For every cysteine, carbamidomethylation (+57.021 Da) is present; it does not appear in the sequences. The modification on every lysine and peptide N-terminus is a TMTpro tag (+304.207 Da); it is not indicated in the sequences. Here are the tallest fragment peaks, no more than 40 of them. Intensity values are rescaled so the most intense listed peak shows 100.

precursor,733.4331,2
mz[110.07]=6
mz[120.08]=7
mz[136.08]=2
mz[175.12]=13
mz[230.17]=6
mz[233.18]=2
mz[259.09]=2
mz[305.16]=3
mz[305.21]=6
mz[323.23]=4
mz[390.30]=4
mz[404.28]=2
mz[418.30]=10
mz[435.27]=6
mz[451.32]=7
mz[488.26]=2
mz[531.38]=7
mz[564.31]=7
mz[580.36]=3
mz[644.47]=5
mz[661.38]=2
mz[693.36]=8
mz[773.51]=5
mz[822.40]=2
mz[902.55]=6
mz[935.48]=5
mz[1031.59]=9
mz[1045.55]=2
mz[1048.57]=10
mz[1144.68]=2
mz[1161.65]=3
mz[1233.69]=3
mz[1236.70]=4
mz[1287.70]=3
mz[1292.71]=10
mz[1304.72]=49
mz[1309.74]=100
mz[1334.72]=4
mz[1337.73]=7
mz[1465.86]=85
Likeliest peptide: LLLEEELFR
Confidence: 0.99
Modified residues: only the fixed ones | Formula: C62[13C]7H113N13[15N]2O19 | Calculated mass: 1464.8513 Da | Precursor mass error: +0.3 ppm | Bond coverage: 8 of 8 | Taxon: Python bivittatus | Measured neutral mass: 1464.852 Da
Peak labels:
1465.86	p
175.12	y1
418.30	b1
1048.57	y8
1031.59	b6
693.36	y5
120.08	imm(F)
531.38	b2
564.31	y4
435.27	y3
305.21	whole tag
902.55	b5
773.51	b4
935.48	y7
644.47	b3
390.30	a1
305.16	y2-NH3
1144.68	b7
822.40	y6

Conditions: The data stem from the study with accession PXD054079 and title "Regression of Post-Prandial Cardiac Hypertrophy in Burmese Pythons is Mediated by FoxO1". Sample: Python bivittatus. Recorded for this sample: material: heart ventricle tissue; mixed: pooled feeding timepoints (TMT multiplex). The protease here was trypsin. Data acquired on Q Exactive HF-X. Processing: isotope clusters collapsed and converted to charge 1; other peaks left as measured.